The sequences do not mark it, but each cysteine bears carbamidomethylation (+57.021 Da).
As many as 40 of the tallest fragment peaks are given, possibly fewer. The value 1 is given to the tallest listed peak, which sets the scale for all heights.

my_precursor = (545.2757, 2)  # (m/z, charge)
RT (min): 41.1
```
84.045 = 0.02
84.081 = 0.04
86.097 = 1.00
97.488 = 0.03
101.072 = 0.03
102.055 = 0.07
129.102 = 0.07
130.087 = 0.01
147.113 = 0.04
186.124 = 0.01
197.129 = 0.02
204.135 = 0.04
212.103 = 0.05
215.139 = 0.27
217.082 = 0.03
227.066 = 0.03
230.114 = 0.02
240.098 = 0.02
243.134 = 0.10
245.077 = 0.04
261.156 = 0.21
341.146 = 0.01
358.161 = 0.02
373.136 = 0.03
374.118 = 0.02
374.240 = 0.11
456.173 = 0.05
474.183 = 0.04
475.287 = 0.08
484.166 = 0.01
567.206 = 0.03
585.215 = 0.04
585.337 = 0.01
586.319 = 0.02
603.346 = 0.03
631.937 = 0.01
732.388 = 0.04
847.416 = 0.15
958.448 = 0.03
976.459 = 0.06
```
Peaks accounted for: 147.113 y1, 204.135 y2, 261.156 y3, 374.240 y4, 475.287 y5, 603.346 y6, 732.388 y7, 847.416 y8, 976.459 y9, 243.134 b2, 358.161 b3, 129.102 y1-H2O, 130.087 y1-NH3, 186.124 y2-H2O, 585.337 y6-H2O, 586.319 y6-NH3, 958.448 y9-H2O, 215.139 a2, 212.103 internal-QT-H2O, 217.082 internal-ED-CO, 227.066 internal-ED-H2O, 230.114 internal-QT, 245.077 internal-ED, 373.136 internal-DEQ, 374.118 internal-EDE, 474.183 internal-DEQT, 84.045 immonium E-H2O, 84.081 immonium K-NH3, 86.097 immonium L/I, 101.072 immonium Q, 102.055 immonium E
Call: IEDEQTLGGK
Confidence in the match: confident
Other possibilities: n/a
Modified residues: none
Molecular formula: C45H76N12O19
Matched intensity: 93%
Bonds covered: 9 of 9
Order taken from the database: none

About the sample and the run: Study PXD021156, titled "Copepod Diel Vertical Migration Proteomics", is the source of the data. Single copepods were homogenised and sonicated in SDS buffer, reduced and alkylated, then digested with trypsin on S-trap columns. Label-free LC-MS/MS used in-house C18 columns, a 120 min gradient and a Q Exactive Plus, with triplicate injections. Experimental condition: organism: Pleuromamma xiphias; material: whole body (single copepod); setting: open ocean, subtropical Atlantic, plankton tow. Proteins were cut into peptides with trypsin. Fragmented by HCD.